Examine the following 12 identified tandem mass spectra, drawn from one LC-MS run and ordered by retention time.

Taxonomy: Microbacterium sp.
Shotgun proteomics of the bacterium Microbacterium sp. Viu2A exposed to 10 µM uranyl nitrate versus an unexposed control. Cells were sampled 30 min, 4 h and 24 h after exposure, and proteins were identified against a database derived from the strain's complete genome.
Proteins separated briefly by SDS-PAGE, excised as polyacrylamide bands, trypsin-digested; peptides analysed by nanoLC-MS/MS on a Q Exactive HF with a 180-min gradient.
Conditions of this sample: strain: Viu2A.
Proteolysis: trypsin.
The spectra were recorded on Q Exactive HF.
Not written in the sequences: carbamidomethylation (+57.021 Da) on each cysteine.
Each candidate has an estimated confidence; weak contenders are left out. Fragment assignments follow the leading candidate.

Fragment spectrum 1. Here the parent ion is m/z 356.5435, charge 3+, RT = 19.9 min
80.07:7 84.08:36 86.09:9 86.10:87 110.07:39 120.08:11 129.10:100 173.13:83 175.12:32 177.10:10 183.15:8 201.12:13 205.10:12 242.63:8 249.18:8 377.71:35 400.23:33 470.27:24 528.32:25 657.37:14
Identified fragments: 84.08 (immonium K-NH3) | 86.10 (immonium L/I) | 173.13 (a2) | 175.12 (y1) | 201.12 (b2) | 377.71 (y6++) | 400.23 (y3) | 528.32 (y4) | 657.37 (y5)
Ranked matches:
- TVIPEKPQR (0.90)
Precursor mass error: -4.5 ppm; Backbone bonds with an ion: 6 of 8

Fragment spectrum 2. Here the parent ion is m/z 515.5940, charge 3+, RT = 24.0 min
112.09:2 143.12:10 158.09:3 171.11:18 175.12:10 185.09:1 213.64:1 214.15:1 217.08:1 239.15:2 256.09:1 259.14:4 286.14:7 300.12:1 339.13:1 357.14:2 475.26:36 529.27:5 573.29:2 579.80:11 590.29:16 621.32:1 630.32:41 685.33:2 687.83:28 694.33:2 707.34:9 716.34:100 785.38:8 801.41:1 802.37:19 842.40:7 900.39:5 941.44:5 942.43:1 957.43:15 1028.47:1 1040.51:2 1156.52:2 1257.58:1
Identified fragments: 112.09 (immonium R-NH3) | 143.12 (a2) | 158.09 (y1-NH3) | 171.11 (b2) | 175.12 (y1) | 217.08 (int DT) | 259.14 (y2-NH3) | 286.14 (b3) | 475.26 (y4) | 529.27 (y9++) | 579.80 (y10++) | 590.29 (y5) | 621.32 (y11-H2O++) | 630.32 (y11++) | 687.83 (y12++) | 707.34 (y13-H2O++) | 716.34 (y13++) | 802.37 (y7) | 941.44 (y8-NH3) | 1040.51 (y9-NH3)
Ranked matches:
- IGDTTVRPDDAQTR (0.99)
Precursor mass error: +0.7 ppm; Backbone bonds with an ion: 9 of 13; From protein: 50S ribosomal protein L30 (rpmD, A0ACD4B4B2)

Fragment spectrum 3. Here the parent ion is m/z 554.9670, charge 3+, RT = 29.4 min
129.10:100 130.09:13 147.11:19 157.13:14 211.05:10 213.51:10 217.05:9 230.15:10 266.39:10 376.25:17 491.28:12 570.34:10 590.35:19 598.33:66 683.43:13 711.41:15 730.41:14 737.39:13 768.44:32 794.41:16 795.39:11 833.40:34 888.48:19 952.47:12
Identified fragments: 129.10 (y1-H2O) | 130.09 (y1-NH3) | 147.11 (y1) | 157.13 (a2) | 230.15 (int TK) | 376.25 (y3) | 491.28 (y4) | 570.34 (a5) | 590.35 (y5) | 598.33 (b5) | 711.41 (b6) | 737.39 (y6) | 768.44 (b7) | 794.41 (y7) | 952.47 (y9)
Ranked matches:
- ALREQLGTGM[Oxidation]VDTKK (0.99)
Precursor mass error: +1.3 ppm; Backbone bonds with an ion: 9 of 14

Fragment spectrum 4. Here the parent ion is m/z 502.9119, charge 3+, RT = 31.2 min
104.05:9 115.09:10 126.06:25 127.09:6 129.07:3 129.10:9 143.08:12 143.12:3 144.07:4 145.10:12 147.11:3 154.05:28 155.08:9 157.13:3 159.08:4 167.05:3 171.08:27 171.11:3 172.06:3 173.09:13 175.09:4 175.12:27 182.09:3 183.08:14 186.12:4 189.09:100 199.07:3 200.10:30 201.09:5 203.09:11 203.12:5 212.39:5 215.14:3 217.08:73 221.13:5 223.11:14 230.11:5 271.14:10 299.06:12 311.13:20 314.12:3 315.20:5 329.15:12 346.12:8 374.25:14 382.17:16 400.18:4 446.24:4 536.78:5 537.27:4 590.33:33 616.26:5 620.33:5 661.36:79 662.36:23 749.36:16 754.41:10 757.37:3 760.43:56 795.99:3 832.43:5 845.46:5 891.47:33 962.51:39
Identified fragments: 104.05 (immonium M) | 143.12 (int VA-CO) | 159.08 (int AS) | 171.11 (int VA) | 173.09 (int EA-CO) | 175.09 (int AM-CO) | 175.12 (y1) | 183.08 (int EA-H2O) | 189.09 (a2) | 199.07 (b2-H2O) | 200.10 (int AQ) | 201.09 (int EA) | 203.09 (int AM) | 217.08 (b2) | 271.14 (int AQA) | 311.13 (int EAQ-H2O) | 329.15 (int EAQ) | 346.12 (b3) | 374.25 (y3) | 400.18 (int EAQA) | 446.24 (y8++) | 536.78 (y10-H2O++) | 537.27 (y10-NH3++) | 590.33 (y5) | 616.26 (b6) | 661.36 (y6) | 760.43 (y7) | 891.47 (y8) | 962.51 (y9)
Ranked matches:
- SEEAQAMVASEAKR (0.99)
Precursor mass error: -0.4 ppm; Backbone bonds with an ion: 9 of 13; From protein: 30S ribosomal protein S6 (rpsF, A0ACD4B662)

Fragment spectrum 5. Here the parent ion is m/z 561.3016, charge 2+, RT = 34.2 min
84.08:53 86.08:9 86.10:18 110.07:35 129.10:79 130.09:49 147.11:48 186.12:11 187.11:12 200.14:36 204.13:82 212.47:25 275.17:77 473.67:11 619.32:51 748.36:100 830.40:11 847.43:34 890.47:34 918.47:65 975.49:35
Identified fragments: 84.08 (immonium K-NH3) | 86.10 (immonium L/I) | 129.10 (y1-H2O) | 130.09 (y1-NH3) | 147.11 (y1) | 186.12 (y2-H2O) | 187.11 (y2-NH3) | 204.13 (y2) | 275.17 (y3) | 619.32 (b5) | 748.36 (b6) | 830.40 (b7-NH3) | 847.43 (b7) | 890.47 (a8) | 918.47 (b8) | 975.49 (b9)
Ranked matches:
- RAYLDEVAGK (0.99)
Precursor mass error: +0.9 ppm; Backbone bonds with an ion: 5 of 9

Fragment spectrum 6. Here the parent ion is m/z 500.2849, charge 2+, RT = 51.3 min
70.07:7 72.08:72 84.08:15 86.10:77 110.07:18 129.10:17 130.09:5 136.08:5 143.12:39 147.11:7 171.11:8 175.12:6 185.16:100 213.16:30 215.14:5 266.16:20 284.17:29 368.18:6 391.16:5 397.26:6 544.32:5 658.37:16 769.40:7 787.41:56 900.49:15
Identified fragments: 72.08 (immonium V) | 84.08 (immonium K-NH3) | 86.10 (immonium L/I) | 110.07 (immonium H) | 129.10 (y1-H2O) | 130.09 (y1-NH3) | 147.11 (y1) | 185.16 (a2) | 213.16 (b2) | 266.16 (y2-H2O) | 284.17 (y2) | 391.16 (int ENF) | 397.26 (y3) | 544.32 (y4) | 658.37 (y5) | 769.40 (y6-H2O) | 787.41 (y6) | 900.49 (y7)
Ranked matches:
- VLENFLHK (0.99)
Precursor mass error: +0.3 ppm; Backbone bonds with an ion: 7 of 7

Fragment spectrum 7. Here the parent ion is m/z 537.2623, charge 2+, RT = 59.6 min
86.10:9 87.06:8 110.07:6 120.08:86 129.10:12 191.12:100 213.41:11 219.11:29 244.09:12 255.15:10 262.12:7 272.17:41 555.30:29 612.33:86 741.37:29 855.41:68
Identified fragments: 87.06 (immonium N) | 120.08 (immonium F) | 191.12 (a2) | 219.11 (b2) | 244.09 (int NE) | 255.15 (y2-NH3) | 262.12 (int FN) | 272.17 (y2) | 555.30 (y4) | 612.33 (y5) | 741.37 (y6) | 855.41 (y7)
Ranked matches:
- AFNEGPWPR (0.99)
Precursor mass error: +0.9 ppm; Backbone bonds with an ion: 5 of 8; From protein: 5-carboxymethyl-2-hydroxymuconate semialdehyde dehydrogenase (hpaE, A0AAJ6ASF2)

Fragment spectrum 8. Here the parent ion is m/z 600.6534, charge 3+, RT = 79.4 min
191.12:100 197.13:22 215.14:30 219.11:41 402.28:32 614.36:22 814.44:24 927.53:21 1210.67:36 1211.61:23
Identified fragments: 191.12 (a2) | 219.11 (b2) | 402.28 (y3) | 614.36 (y5) | 814.44 (y7) | 927.53 (y8) | 1210.67 (y10)
Ranked matches:
- FAASAAAPWLEAPDVRK (0.90)
Precursor mass error: +1.0 ppm; Backbone bonds with an ion: 6 of 16

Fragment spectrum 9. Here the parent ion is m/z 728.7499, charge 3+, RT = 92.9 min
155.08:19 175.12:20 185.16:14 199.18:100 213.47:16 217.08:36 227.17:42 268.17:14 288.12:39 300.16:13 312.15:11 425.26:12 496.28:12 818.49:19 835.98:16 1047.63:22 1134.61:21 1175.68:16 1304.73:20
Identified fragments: 155.08 (int PG) | 175.12 (y1) | 199.18 (a2) | 217.08 (int SE) | 227.17 (b2) | 268.17 (int PGL) | 288.12 (int SEA) | 496.28 (b5-H2O) | 818.49 (y7) | 835.98 (y15++) | 1047.63 (y9) | 1175.68 (y10) | 1304.73 (y11)
Ranked matches:
- LLSEAPGLVEQTKFNVLVAR (0.90)
Precursor mass error: -1.6 ppm; Backbone bonds with an ion: 7 of 19; From protein: Leucine--tRNA ligase (leuS, A0A4Y4B777)

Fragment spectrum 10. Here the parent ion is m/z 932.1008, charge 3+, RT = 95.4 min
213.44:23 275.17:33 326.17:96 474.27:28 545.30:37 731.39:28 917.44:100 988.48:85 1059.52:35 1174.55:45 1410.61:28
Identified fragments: 275.17 (y3) | 326.17 (b3-NH3) | 474.27 (y5) | 545.30 (y6) | 731.39 (y7) | 917.44 (y9) | 988.48 (y10) | 1059.52 (y11) | 1174.55 (y12) | 1410.61 (b14)
Ranked matches:
- LTQGEAGTETSYGDPLDAAGEWAAQGAK (0.90)
Precursor mass error: +2.7 ppm; Backbone bonds with an ion: 9 of 27; From protein: 1-(5-phosphoribosyl)-5-[(5-phosphoribosylamino)methylideneamino] imidazole-4-carboxamide isomerase (hisA, A0A4Y4B3E9)

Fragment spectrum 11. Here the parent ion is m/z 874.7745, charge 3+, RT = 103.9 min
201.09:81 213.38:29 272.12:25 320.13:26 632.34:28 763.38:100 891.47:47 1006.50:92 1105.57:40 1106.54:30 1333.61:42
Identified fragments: 201.09 (b2) | 272.12 (b3) | 632.34 (y5) | 763.38 (y6) | 891.47 (y7) | 1006.50 (y8) | 1105.57 (y9) | 1333.61 (b13)
Ranked matches:
- AEATDGDKFVALDLAVDKMSEQLR (0.90)
Precursor mass error: +0.4 ppm; Backbone bonds with an ion: 8 of 23; From protein: Ribosome hibernation promoting factor (raiA, A0AAD3X458)

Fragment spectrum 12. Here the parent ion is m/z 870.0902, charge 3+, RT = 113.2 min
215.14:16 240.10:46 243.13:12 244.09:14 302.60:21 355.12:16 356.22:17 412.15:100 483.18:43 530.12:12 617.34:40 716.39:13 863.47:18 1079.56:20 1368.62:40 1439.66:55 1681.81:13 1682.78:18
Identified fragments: 215.14 (int TL) | 240.10 (b2-H2O) | 243.13 (int IE) | 244.09 (int QD) | 355.12 (b3-H2O) | 356.22 (int LIE) | 412.15 (b4-H2O) | 483.18 (b5-H2O) | 617.34 (y5) | 716.39 (y6) | 863.47 (y7) | 1079.56 (y9) | 1368.62 (y11) | 1439.66 (y12) | 1681.81 (y14)
Ranked matches:
- EQDGAVTLIELACETDFVAKNER (0.90)
Precursor mass error: +0.0 ppm; Backbone bonds with an ion: 7 of 22; From protein: Translation elongation factor Ts (tsf, A0ACD4B1G6)